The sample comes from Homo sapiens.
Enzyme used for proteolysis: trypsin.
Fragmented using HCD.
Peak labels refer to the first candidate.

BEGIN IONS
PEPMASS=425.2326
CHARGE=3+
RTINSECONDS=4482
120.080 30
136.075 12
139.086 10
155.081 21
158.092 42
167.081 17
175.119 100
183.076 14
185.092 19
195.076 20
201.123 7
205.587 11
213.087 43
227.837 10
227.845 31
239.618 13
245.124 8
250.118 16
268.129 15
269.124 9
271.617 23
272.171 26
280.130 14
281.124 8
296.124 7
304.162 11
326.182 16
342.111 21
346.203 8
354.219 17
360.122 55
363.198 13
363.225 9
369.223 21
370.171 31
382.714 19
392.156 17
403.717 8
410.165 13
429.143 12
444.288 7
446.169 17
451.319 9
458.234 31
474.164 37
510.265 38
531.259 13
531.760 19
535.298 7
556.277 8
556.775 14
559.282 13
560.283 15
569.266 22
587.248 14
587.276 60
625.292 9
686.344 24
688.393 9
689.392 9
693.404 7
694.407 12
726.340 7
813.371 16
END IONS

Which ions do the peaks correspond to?
immonium F 120.080
y1-NH3 158.092
y1 175.119
y2-NH3 245.124
y3 363.198
b4++ 382.714
y4 510.265
y5 625.292
y6 726.340
y7 813.371

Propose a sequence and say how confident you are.
[TMTpro]-RSTDFTSR
Estimated probability: 99%
Close rivals: none

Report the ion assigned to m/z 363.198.
m/z 363.198 = y3; the last 3 residues (TSR), charge 1+.

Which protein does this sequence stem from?
ATP-dependent RNA helicase DHX15 (DHX15, O43143), residues 676 to 683.

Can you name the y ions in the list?
y1, y3, y4, y5, y6 and y7.

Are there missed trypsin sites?
n = 1; after R1.